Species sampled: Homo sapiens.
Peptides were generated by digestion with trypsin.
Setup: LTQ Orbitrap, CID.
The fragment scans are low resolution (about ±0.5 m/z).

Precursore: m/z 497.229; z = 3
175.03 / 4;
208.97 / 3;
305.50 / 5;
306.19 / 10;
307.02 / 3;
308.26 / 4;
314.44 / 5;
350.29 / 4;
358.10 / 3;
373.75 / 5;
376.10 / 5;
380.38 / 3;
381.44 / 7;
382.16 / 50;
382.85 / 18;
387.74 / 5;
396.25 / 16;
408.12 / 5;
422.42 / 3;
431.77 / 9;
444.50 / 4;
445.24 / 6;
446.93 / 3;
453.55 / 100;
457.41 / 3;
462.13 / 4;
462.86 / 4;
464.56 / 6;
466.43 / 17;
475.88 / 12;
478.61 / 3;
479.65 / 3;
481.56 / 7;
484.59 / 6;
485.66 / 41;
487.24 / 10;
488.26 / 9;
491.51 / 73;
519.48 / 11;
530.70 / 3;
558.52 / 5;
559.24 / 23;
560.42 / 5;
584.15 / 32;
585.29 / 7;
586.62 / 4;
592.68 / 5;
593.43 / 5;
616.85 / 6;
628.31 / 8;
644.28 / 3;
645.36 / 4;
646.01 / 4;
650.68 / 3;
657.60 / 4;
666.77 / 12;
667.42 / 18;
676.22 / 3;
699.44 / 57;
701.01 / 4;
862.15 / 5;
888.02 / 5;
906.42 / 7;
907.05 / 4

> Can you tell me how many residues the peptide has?
Its length is 10 residues.

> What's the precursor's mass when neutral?
By the relation M = (m/z − 1.00728) × 3, M is 1488.665 Da.

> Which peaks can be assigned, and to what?
y1 175.03; y2 306.19; y4 584.15; y5 699.44; y5++ 350.29; y6++ 431.77; y7++ 466.43; b2 445.24; b3 559.24; b4 628.31; b5++ 396.25; b6 906.42; b6++ 453.55; b7++ 519.48; precursor-H2O+++ 491.51; b3 13C 560.42; y4 13C 585.29

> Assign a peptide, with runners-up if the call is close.
[+229.1629]-QSNS[-18.0106]YDMFMR (prob. 90%)